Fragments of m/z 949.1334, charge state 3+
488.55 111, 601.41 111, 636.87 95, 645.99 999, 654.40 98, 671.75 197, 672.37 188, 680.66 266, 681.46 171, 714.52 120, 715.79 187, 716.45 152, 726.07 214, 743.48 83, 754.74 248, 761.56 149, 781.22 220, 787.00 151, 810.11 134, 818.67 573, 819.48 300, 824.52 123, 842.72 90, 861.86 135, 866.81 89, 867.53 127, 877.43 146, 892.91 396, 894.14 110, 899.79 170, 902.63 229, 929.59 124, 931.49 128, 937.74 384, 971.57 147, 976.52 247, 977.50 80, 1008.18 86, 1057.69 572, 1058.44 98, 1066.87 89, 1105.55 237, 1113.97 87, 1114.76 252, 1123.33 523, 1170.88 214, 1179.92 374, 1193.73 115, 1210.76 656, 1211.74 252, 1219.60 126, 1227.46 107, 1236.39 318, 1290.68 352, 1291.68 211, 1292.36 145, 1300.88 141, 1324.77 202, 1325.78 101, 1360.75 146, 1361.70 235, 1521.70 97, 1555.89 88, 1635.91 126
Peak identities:
  601.41 y(5)
  714.52 y(6) +I
  971.57 y(9) +GTV
  1210.76 y(12) +PAA
  1324.77 y(13) +N
  1555.89 y(15) +C[Carbamidomethyl]A
  877.43 b(6)
  976.52 b(7) +V
  1105.55 b(8) +E
  1219.60 b(9) +N
  1290.68 b(10) +A
  645.99 b(10)^2
  1521.70 b(12) +C[Carbamidomethyl]A
  761.56 b(12)^2
  818.67 b(13)^2 +N
  902.63 b(15)^2 +PA
  937.74 b(16)^2 +A
  1066.87 b(19)^2 +GTV
  1123.33 b(20)^2 +I
  1179.92 b(21)^2 +L
  1236.39 b(22)^2 +L
  1300.88 b(23)^2 +E
  1193.73 y(12)-NH3
  1008.18 b(18)-H2O^2
  1057.69 b(19)-H2O^2
  977.50 b(7) M+1
  1211.74 y(12) M+1
  1291.68 b(10) M+1
  1325.78 y(13) M+1
Potential peptides:
#1 [TMT6plex]-DC[Carbamidomethyl]VGSEVENAC[Carbamidomethyl]ANPAAGTVILLENL [0.99]
Mods: a TMT 6/10/11-plex tag on the N-terminus, carbamidomethylation on C2 and carbamidomethylation on C11
Formula: C116[13C]4H198N31[15N]O43S2
Error: -1.9 ppm
Share of listed intensity explained: 57%
Cleavages seen: 14 of 24
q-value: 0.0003
Precursor neutral mass: 2844.378 Da
Peptide ends: one end was not made by the enzyme
Order taken from the database: D1-E6, C11-A12, P14-A15, G17-V19, N24-L25

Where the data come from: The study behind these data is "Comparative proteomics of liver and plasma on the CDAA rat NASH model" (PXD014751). Organism of origin: Rattus norvegicus. Sample conditions: strain: Han Wistar (RjHan:WI); time: 12 weeks on diet; diet: CDAA and CSAA animals mixed in one TMT plex. enzyme=trypsin. These are CID spectra acquired on Orbitrap Fusion Lumos. Fragment masses are of low resolution, good to about 0.5 m/z.